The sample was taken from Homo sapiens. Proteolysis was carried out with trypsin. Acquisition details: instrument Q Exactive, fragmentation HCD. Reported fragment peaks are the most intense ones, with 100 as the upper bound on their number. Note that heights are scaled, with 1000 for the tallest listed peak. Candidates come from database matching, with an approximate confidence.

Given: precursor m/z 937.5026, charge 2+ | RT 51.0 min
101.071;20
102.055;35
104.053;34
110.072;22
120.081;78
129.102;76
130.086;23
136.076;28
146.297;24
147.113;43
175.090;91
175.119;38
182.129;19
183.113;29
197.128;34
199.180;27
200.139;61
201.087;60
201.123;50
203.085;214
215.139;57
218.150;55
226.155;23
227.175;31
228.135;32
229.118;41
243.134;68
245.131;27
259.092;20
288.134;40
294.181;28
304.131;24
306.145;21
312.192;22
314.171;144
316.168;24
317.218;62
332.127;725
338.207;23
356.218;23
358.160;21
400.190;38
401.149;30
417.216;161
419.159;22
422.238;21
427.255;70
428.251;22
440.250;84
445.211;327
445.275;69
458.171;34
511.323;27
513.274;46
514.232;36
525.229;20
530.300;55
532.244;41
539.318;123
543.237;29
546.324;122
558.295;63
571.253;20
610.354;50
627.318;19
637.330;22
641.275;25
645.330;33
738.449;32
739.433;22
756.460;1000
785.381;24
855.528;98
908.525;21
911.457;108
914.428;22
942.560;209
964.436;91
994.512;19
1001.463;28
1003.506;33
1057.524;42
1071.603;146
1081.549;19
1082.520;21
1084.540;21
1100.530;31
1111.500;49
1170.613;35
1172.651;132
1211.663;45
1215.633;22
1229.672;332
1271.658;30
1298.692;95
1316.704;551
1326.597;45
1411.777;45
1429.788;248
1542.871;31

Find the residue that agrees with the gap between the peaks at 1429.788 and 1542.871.
The gap comes to 113.083. The residue that fits is leucine or isoleucine (L/I), residue mass 113.084.

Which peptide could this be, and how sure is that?
MAEILSGTESVPLTQVAK (prob. 0.99)

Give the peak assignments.
101.071: Q immonium; 102.055: E immonium; 104.053: M immonium; 129.102: y1-H2O; 130.086: y1-NH3; 147.113: y1; 175.090: a2; 197.128: int VP; 199.180: int IL-CO; 200.139: y2-H2O; 201.087: int AE; 201.123: y2-NH3; 203.085: b2; 215.139: int LT; 218.150: y2; 227.175: int IL; 228.135: int QV; 243.134: int EI; 294.181: int PLT-H2O; 304.131: a3; 312.192: int PLT; 314.171: int AEI; 317.218: y3; 332.127: b3; 338.207: int EIL-H2O; 356.218: int EIL; 417.216: a4; 427.255: int AEIL; 428.251: y4-NH3; 440.250: int PLTQ; 445.211: b4; 445.275: y4; 530.300: a5; 539.318: int PLTQV; 546.324: y5; 558.295: b5; 610.354: int PLTQVA; 627.318: b6-H2O; 645.330: b6; 738.449: y7-H2O; 739.433: y7-NH3; 756.460: y7; 785.381: b8-H2O; 855.528: y8; 914.428: b9-H2O; 942.560: y9; 1001.463: b10-H2O; 1071.603: y10; 1100.530: b11-H2O; 1172.651: y11; 1211.663: y12-H2O; 1229.672: y12; 1298.692: y13-H2O; 1316.704: y13; 1411.777: y14-H2O; 1429.788: y14; 1542.871: y15

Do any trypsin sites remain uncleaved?
Zero.

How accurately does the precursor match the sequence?
Theoretical m/z = 937.5006, thus error = +2.1 ppm.

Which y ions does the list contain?
y1, y2, y3, y4, y5, y7, y8, y9, y10, y11, y12, y13, y14 and y15.